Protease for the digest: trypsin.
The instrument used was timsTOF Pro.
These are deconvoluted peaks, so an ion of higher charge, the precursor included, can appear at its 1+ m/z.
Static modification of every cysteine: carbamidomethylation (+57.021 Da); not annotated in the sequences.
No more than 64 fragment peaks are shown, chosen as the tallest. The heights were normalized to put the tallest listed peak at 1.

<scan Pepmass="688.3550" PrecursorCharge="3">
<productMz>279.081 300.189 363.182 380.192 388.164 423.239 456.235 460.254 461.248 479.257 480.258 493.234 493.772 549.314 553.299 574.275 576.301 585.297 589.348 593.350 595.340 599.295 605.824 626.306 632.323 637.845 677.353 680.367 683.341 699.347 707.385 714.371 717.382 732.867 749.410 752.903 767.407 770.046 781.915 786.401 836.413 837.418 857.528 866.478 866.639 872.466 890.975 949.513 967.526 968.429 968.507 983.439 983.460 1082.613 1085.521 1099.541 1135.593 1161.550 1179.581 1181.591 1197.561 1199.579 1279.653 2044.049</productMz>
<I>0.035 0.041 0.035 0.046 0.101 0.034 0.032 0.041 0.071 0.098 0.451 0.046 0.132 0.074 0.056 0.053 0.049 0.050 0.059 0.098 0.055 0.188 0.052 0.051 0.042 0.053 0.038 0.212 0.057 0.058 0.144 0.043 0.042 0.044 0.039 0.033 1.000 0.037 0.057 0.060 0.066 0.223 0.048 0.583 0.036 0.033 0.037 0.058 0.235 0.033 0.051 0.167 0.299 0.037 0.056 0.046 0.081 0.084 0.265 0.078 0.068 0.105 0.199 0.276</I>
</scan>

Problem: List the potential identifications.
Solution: EHIVDLEM[Oxidation]LTVSSIGTFR
Assignment confidence: 0.99

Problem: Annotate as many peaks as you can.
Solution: {"380.192": "b3", "423.239": "y3", "461.248": "b4-H2O", "479.257": "b4", "480.258": "y4", "593.350": "y5", "599.295": "b10^2", "680.367": "y6", "683.341": "b12-H2O^2", "707.385": "b6", "767.407": "y7", "836.413": "b7", "866.478": "y8", "949.513": "y9-H2O", "967.526": "y9", "983.460": "b8", "1179.581": "b10-H2O", "1197.561": "b10"}

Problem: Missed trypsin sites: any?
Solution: No missed cleavages.